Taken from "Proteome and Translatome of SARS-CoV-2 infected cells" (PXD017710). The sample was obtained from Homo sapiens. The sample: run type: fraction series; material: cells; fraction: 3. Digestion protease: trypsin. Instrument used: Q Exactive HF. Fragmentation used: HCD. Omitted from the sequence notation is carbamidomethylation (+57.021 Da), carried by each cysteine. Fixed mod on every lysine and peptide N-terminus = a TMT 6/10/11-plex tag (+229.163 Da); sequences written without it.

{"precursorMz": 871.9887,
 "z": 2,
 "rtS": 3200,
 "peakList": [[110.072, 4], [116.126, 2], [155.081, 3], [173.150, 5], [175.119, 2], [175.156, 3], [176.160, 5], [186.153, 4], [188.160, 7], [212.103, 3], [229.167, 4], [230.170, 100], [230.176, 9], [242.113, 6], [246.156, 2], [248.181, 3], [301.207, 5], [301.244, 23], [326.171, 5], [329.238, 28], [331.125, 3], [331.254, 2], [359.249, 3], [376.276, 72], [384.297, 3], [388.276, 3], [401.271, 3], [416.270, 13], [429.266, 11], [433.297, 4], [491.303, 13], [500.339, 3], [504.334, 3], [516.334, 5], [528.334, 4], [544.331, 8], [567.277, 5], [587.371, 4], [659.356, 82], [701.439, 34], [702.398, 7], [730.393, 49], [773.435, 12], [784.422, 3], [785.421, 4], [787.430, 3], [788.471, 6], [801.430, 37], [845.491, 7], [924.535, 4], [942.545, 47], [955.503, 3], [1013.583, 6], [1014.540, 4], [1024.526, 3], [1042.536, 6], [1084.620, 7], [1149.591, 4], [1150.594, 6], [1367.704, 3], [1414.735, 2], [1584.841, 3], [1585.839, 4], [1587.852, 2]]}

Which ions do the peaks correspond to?
376.276 y1 | 491.303 y2 | 701.439 y4 | 788.471 y5 | 845.491 y6 | 942.545 y7 | 1013.583 y8 | 1084.620 y9 | 1414.735 y12 | 329.238 b1 | 416.270 b2 | 544.331 b3 | 659.356 b4 | 730.393 b5 | 801.430 b6 | 955.503 b8 | 1042.536 b9 | 1367.704 b12 | 359.249 y1-NH3 | 924.535 y7-H2O | 1024.526 b9-H2O | 301.244 a1 | 388.276 a2 | 516.334 a3 | 702.398 a5 | 773.435 a6 | 1014.540 a9 | 155.081 internal PG | 242.113 internal PGS | 326.171 internal PLD | 331.125 internal SQD | 567.277 internal PGSPLD | 230.170 tag ion

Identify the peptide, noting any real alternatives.
VSQDAAPGSPLDK
Confidence: almost certain

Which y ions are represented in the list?
y1, y2, y4, y5, y6, y7, y8, y9 and y12.

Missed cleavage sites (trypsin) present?
Count: 0.